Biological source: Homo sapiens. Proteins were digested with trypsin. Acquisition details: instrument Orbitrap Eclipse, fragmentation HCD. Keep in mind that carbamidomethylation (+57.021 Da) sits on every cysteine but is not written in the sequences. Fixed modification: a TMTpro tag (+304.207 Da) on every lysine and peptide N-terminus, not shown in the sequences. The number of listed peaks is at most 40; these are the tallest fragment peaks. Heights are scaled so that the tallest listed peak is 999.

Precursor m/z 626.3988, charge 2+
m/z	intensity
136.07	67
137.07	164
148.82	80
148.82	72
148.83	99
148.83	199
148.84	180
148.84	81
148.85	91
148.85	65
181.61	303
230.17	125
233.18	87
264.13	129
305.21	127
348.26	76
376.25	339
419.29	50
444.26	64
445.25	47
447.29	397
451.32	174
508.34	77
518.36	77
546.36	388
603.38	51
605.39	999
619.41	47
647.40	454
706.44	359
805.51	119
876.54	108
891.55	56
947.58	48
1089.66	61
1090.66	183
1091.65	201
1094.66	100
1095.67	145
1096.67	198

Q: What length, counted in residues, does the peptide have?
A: 7 residues in total.

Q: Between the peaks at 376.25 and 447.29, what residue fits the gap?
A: The gap equals 71.04 and corresponds to alanine (A), which has a residue mass of 71.04.

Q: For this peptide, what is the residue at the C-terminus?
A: That is lysine (K).

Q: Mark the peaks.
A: 451.32 y1, 508.34 y2, 605.39 y3, 706.44 y4, 805.51 y5, 876.54 y6, 376.25 b1, 447.29 b2, 546.36 b3, 647.40 b4, 348.26 a1, 419.29 a2, 518.36 a3, 619.41 a4, 305.21 intact tag

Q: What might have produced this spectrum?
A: AAVTPGK (0.99)

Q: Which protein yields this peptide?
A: Nucleolin (NCL, P19338), residues 81 to 87.

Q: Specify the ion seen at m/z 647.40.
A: The peak at m/z 647.40 is b4: the first 4 residues (AAVT), charge 1+.